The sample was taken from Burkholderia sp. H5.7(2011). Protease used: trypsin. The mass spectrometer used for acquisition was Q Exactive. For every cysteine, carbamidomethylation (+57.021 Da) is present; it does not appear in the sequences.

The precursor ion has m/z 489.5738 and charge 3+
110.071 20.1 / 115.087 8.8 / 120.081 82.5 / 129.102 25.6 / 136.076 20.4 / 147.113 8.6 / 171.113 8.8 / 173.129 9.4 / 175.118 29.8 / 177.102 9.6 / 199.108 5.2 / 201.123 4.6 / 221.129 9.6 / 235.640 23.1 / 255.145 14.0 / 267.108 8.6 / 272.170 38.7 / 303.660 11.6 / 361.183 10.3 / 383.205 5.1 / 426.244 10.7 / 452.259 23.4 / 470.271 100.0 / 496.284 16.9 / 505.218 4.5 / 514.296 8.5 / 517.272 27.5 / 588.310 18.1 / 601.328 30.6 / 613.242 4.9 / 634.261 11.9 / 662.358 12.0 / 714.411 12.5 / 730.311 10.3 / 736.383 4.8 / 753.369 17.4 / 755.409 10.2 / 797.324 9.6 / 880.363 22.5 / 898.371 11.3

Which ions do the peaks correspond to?
110.071	H immonium
120.081	F immonium
136.076	Y immonium
171.113	PT-28 internal
173.129	TV-28 internal
175.118	y1
177.102	a2
199.108	PT internal
201.123	TV internal
235.640	y4^2+
255.145	y2-17
267.108	HE internal
272.170	y2
452.259	y4-18
470.271	y4
505.218	b4
634.261	b5
797.324	b6
880.363	b7-18
898.371	b7

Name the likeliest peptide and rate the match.
1. GFYHEYTVPTPR (99%)

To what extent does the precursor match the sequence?
From the calculated m/z, 489.5736, an error of +0.4 ppm follows.